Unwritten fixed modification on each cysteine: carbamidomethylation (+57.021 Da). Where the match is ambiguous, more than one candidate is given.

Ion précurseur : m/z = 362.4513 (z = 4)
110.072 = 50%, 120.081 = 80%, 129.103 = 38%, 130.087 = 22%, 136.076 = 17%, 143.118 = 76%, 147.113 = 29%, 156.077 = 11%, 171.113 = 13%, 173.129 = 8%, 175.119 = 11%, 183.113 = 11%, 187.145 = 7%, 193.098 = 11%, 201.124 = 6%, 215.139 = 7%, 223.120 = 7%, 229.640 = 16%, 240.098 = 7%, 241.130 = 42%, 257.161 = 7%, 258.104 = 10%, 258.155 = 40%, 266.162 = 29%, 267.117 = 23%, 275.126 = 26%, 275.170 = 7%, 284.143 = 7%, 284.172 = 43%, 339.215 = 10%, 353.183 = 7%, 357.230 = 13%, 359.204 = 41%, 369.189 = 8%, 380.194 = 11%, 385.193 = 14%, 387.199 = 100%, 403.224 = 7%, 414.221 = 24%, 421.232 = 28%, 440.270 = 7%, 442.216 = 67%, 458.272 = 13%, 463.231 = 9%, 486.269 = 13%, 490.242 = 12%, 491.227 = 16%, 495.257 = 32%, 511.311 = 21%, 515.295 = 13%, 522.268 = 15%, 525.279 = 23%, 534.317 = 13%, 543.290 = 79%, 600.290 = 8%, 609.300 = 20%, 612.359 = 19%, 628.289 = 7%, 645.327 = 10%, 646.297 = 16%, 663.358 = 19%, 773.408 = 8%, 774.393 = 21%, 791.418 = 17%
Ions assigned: y1 147.113, y2 284.172, y3 421.232, y4 534.317, y5 663.358, y6 791.418, b2 258.155, b3 387.199, b4 486.269, b5 543.290, y1-H2O 129.103, y1-NH3 130.087, y2-H2O 266.162, y3-H2O 403.224, y6-H2O 773.408, y6-NH3 774.393, b2-NH3 241.130, b3-H2O 369.189, b5-H2O 525.279, a3 359.204, a4 458.272, a5 515.295, int(GI-CO) 143.118, int(GI) 171.113, int(HH) 275.126, int(EIH) 380.194, imm. H 110.072
Best candidate: TREVGIQEIHHK [very high]
Molecular formula: C62H103N21O19
Theoretical neutral mass: 1445.7739 Da
Share of listed intensity explained: 59%
Protein: Elongator complex protein 3 (ELP3, Q9H9T3)
Location: 403-414

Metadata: Taxon: Homo sapiens. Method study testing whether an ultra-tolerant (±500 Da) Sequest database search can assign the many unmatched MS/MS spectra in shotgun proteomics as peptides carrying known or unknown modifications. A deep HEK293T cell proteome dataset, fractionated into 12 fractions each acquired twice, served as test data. The sample: strain: HEK293T; material: cells; method: Q Exactive, data-dependent MS/MS. The digest was prepared with trypsin. Fragmentation type: HCD.